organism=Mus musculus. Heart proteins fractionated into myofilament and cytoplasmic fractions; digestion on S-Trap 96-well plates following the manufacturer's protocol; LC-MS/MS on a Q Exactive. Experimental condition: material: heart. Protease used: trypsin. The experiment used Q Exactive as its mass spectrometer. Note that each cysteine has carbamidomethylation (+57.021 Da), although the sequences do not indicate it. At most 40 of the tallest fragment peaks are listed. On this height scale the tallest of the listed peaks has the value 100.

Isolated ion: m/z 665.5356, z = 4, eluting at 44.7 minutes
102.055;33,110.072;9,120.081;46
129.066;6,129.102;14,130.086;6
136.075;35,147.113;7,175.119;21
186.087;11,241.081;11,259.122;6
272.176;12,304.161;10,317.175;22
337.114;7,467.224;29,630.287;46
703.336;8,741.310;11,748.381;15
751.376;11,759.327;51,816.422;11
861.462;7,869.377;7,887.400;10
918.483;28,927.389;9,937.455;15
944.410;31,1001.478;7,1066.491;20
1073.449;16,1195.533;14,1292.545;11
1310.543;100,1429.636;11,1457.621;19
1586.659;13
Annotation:
ion	m/z
b(10)+	1310.543
y(5)+	759.327
y(4)+	630.287
b(2)-H2O++	120.081
imm(Y)	136.075
imm(E)	102.055
y(7)+	944.410
y(3)+	467.224
y(1)+	175.119
b(8)+	1066.491
b(11)+	1457.621
y(8)+	1073.449
b(7)+	937.455
b(9)+	1195.533
b(12)+	1586.659
GQ internal	186.087
b(6)+	751.376
b(10)-H2O+	1292.545
a(11)+	1429.636
y(5)-H2O+	741.310
y(6)+	887.400
y(2)+	304.161
y(7)-NH3+	927.389
imm(H)	110.072
y(6)-H2O+	869.377
Proposed peptide: KQVHEEWEEDFEEGQEYYER, firm, 99%
PTMs: none | Calculated monoisotopic mass: 2658.1147 Da | Error: -0.5 ppm | Explained intensity: 78% | Protein match: Titin (Ttn, A2ASS6) | Position in protein: 9997-10016 | Precursor neutral mass: 2658.113 Da